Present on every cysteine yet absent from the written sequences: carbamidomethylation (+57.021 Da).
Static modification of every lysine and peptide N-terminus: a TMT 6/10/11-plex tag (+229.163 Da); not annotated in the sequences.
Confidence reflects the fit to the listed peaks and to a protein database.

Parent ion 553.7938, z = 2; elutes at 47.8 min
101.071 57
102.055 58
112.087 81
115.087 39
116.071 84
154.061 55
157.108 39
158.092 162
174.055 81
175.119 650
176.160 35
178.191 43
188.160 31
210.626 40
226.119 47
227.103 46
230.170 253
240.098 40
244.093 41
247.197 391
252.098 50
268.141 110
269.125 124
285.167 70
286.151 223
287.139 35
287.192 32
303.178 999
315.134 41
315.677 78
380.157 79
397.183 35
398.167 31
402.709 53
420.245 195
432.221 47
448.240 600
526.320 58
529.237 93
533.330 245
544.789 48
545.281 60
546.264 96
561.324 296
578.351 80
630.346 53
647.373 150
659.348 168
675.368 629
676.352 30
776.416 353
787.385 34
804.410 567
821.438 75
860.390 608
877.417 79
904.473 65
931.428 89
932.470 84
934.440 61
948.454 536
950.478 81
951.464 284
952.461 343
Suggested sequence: W(diox)IAGDQR
How sure: moderate
Other contenders: W(diox)IADGQR - very low
Peak annotations (best match):
101.071  immonium Q
112.087  immonium R-NH3
157.108  y1-H2O
158.092  y1-NH3
175.119  y1
230.170  intact tag
244.093  int. DQ
285.167  y2-H2O
286.151  y2-NH3
303.178  y2
420.245  a1
448.240  b1
529.237  y5-NH3
533.330  a2
544.789  precursor-H2O²⁺
545.281  precursor-NH3²⁺
546.264  y5
561.324  b2
659.348  y6
776.416  a5
804.410  b5
904.473  a6
932.470  b6

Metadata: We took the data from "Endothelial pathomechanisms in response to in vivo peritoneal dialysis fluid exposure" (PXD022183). Sample: Homo sapiens. The protease used was trypsin. MS instrument: Q Exactive | fragmentation: HCD.